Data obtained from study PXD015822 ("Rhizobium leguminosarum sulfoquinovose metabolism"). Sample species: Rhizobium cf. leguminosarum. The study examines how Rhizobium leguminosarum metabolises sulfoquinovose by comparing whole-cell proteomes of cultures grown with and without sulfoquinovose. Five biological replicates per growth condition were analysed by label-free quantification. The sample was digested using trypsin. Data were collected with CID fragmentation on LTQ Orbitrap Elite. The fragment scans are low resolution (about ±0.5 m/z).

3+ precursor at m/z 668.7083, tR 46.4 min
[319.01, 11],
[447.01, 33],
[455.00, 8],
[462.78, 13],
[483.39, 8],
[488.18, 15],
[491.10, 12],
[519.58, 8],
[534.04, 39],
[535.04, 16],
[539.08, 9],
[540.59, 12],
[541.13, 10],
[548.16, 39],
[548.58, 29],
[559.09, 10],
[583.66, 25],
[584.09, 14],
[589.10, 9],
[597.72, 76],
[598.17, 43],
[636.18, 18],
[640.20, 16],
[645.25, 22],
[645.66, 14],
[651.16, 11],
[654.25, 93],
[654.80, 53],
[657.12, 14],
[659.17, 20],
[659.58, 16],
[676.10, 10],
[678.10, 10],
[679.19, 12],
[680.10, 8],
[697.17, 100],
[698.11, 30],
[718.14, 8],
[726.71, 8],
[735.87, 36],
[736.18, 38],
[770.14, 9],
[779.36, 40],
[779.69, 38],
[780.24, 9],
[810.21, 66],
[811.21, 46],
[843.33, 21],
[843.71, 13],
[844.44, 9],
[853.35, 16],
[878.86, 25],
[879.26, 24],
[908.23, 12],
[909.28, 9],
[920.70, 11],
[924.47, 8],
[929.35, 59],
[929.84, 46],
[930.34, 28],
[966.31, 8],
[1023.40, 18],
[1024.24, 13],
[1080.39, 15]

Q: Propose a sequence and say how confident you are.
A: TSQKPVIVAGGGVLYSQATK
Confidence: very high, 99%

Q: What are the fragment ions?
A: 319.01 is y3, 447.01 is y4, 462.78 is b9²⁺, 491.10 is b10²⁺, 519.58 is b11²⁺, 534.04 is y5, 535.04 is y5 iso1, 540.59 is y11²⁺, 548.16 is b12²⁺, 597.72 is b13²⁺, 654.25 is b14²⁺, 679.19 is y6-H2O, 697.17 is y6, 698.11 is y6 iso1, 735.87 is b15²⁺, 779.36 is b16²⁺, 810.21 is y7, 843.33 is b17²⁺, 853.35 is b8, 878.86 is b18²⁺, 908.23 is y18²⁺, 924.47 is b9, 929.35 is b19²⁺, 966.31 is y9, 1023.40 is y10, 1024.24 is y10 iso1, 1080.39 is y11

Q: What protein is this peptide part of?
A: 3D-(3,5/4)-trihydroxycyclohexane-1,2-dione acylhydrolase (Decyclizing) (iolD, A0A7Y2R3K6, Rhizobium laguerreae), residues 229 to 248.